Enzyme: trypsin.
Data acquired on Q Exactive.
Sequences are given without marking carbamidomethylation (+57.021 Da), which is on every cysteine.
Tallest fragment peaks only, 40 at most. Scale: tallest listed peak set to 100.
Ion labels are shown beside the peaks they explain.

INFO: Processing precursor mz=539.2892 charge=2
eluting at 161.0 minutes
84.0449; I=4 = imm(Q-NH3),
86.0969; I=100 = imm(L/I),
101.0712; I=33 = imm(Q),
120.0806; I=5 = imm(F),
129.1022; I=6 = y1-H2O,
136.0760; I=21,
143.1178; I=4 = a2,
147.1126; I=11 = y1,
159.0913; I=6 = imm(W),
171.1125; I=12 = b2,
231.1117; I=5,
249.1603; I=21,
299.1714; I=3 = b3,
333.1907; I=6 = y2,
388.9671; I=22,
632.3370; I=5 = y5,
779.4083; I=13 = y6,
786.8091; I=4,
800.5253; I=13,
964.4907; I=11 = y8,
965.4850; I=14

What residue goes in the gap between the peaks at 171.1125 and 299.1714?
The observed gap, 128.0589, agrees with the residue mass of glutamine (Q), 128.0586.

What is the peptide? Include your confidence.
LGQFADLWK (near certain)

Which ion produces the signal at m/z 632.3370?
m/z 632.3370, ion y5, the last 5 residues (ADLWK), charge 1+.

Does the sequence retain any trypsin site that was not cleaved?
None.